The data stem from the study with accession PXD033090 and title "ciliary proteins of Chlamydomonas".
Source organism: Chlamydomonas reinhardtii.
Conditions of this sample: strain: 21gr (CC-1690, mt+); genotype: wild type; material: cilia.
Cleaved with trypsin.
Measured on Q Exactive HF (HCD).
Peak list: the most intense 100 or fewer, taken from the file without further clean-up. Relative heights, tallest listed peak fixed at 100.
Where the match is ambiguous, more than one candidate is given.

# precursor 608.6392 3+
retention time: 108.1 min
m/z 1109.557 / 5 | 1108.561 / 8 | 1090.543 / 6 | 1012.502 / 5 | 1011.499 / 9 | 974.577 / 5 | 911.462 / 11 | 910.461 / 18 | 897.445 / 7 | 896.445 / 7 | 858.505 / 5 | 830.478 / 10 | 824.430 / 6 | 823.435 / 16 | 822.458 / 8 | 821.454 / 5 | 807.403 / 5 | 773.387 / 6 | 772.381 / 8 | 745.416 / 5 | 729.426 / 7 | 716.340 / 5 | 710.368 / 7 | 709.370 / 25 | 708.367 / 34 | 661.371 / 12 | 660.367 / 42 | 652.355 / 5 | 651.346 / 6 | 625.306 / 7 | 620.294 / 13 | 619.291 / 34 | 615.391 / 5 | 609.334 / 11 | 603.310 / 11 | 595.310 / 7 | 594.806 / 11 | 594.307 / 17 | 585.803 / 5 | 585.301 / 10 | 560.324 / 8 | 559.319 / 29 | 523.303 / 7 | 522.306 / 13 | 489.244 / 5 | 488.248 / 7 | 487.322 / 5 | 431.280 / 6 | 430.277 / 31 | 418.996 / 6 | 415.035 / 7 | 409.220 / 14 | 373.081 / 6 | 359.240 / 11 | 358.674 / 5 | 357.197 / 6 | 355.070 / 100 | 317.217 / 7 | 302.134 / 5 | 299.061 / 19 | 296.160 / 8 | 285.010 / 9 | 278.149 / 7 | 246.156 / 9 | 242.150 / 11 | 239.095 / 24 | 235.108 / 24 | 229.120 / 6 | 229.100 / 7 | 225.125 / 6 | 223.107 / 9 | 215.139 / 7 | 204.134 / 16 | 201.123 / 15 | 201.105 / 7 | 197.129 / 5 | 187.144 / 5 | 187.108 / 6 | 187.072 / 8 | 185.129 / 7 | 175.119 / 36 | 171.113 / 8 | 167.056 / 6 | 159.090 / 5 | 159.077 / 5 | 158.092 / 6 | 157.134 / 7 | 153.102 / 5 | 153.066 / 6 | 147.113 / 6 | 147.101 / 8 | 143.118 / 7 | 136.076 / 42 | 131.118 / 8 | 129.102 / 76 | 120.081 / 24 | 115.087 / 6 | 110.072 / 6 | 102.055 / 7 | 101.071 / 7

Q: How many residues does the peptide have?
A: 16 residues long.

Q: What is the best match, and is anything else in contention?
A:
- DFKPMPPTSYTEALAR | secure

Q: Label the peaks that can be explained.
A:
y1 175.119
y2 246.156
y3 359.240
y4 430.277
y5 559.319
y6 660.367
y7 823.435
y8 910.461
y10 1108.561
y11^2+ 603.310
b4 488.248
b5 619.291
b6 716.340
b6^2+ 358.674
y1-NH3 158.092
y10-H2O 1090.543
y11-H2O^2+ 594.307
a2 235.108
PPT-H2O internal 278.149
PPT internal 296.160
TEA internal 302.134
KPM internal 357.197
Imm-E 102.055
Imm-F 120.081
Imm-Y 136.076
y4 iso1 431.280
y5 iso1 560.324
y11-H2O^2+ iso1 594.806
y11-H2O^2+ iso2 595.310
b5 iso1 620.294
y6 iso1 661.371
y8 iso1 911.462
y10 iso1 1109.557

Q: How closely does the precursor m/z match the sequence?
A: The calculated value is m/z 608.6381, and the resulting error is +1.9 ppm.

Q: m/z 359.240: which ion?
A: Peak at m/z 359.240, assigned y3: the last 3 residues (LAR), charge 1+.

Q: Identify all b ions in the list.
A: b4, b5 and b6.

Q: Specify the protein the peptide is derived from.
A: Tyrosine specific protein phosphatases domain-containing protein (CHLRE_07g325724v5, A0A2K3DJD8), residues 378 to 393.